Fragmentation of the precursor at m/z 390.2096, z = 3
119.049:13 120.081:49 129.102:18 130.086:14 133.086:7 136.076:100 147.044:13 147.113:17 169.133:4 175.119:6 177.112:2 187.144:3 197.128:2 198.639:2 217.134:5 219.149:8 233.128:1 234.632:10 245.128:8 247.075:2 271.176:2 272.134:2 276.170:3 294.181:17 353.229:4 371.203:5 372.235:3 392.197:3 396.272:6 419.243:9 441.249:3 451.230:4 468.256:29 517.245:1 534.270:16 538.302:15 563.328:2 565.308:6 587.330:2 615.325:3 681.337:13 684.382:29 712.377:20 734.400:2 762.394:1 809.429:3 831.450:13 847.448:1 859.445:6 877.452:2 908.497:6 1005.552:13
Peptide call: YPVRDPFFK
Match probability: 99%
PTMs: none; Formula: C58H81N13O13; Calculated mass: 1167.6077 Da; Error: -0.6 ppm; Matched intensity: 66%; Bonds covered: 7 of 8; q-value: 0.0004
Ions assigned:
147.113	y1
294.181	y2
441.249	y3
538.302	y4
809.429	y6
908.497	y7
1005.552	y8
129.102	y1-H2O
130.086	y1-NH3
276.170	y2-H2O
233.128	a2
169.133	internal-PV-CO
197.128	internal-PV
217.134	internal-PF-CO
245.128	internal-PF
272.134	internal-RD
353.229	internal-PVR
371.203	internal-VRD
392.197	internal-PFF
468.256	internal-PVRD
565.308	internal-PVRDP
712.377	internal-PVRDPF
120.081	Imm-F
136.076	Imm-Y

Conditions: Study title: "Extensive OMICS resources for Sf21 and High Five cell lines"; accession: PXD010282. The study's record names Spodoptera frugiperda and Trichoplusia ni. Sample conditions: strain: Sf21; material: cells; extract: tryptic peptides, high pH reversed-phase prefractionated; method: MaxQuant Andromeda peak list, HCD FTMS. Cleaved with trypsin. Multiply charged fragments may be listed at their singly charged m/z, since the data were charge-deconvoluted.